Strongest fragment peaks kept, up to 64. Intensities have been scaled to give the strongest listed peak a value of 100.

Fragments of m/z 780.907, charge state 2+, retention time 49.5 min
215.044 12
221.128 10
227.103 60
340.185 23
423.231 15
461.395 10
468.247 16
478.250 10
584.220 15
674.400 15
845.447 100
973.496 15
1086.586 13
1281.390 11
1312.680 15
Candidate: FTPELQPK(lac)ASQSR
Match confidence: 40%
Alternative assignments: none of these - 60%
Observed mass: 1559.799 Da
Annotated peaks:
215.044 12 ?
221.128 10 a2
227.103 60 internal PE
340.185 23 internal PEL
423.231 15 y7^2
461.395 10 ?
468.247 16 internal PELQ
478.250 10 y8-18^2
584.220 15 ?
674.400 15 ?
845.447 100 y7
973.496 15 y8
1086.586 13 y9
1281.390 11 ?
1312.680 15 y11

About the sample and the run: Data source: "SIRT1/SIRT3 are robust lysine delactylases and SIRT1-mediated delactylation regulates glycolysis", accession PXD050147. Sampled organism(s): Homo sapiens. Recorded for this sample: strain: HepG2; material: cells; health: hepatoblastoma; genotype: wild type; extract: lysine lactylation peptide enrichment (pan anti-Kla). Enzyme used for proteolysis: trypsin. MS instrument: Q Exactive HF | fragmentation: HCD.